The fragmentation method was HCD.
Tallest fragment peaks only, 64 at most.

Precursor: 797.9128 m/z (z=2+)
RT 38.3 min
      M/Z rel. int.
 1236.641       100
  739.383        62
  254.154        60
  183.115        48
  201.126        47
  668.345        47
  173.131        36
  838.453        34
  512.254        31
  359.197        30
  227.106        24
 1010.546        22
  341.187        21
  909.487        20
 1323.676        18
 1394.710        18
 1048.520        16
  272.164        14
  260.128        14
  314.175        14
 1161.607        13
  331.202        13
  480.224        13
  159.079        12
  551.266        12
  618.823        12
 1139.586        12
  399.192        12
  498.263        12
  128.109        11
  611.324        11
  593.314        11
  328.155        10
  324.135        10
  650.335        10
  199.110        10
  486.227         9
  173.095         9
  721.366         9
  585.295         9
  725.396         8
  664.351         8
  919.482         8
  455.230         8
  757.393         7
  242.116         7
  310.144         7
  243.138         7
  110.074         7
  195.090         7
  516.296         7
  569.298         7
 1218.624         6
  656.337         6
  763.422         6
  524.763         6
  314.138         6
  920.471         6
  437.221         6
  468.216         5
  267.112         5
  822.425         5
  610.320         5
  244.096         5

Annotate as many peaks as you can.
455.230: y4
512.254: y5 +G
611.324: y6 +V
668.345: y7 +G
739.383: y8 +A
838.453: y9 +V
909.487: y10 +A
1010.546: y11 +T
1139.586: y12 +E
1236.641: y13 +P
618.823: y13^2
1323.676: y14 +S
1394.710: y15 +A
201.126: b2 +VT
272.164: b3 +A
359.197: b4 +S
585.295: b6 +PE
437.221: y4-H2O
593.314: y6-H2O
650.335: y7-H2O
721.366: y8-H2O
1218.624: y13-H2O
183.115: b2-H2O
254.154: b3-H2O
341.187: b4-H2O
173.131: a2
331.202: a4
159.079: internal-AS
173.095: internal-TA
195.090: internal-GH
199.110: internal-PE-CO
227.106: internal-PE
242.116: internal-TAS-H2O
243.138: internal-EL
260.128: internal-TAS
267.112: internal-HE
310.144: internal-PET-H2O
314.138: internal-SPE
324.135: internal-GHE
328.155: internal-PET
399.192: internal-PETA
498.263: internal-PETAV
569.298: internal-PETAVA
110.074: H immonium

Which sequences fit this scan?
VTASPETAVAGVGHELG
Conf.: almost certain, 99%

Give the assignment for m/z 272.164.
m/z 272.164 corresponds to b3, i.e. the first 3 residues (VTA), charge 1+.

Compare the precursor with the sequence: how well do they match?
The calculated value is m/z 797.9072, and the resulting error is +7.0 ppm.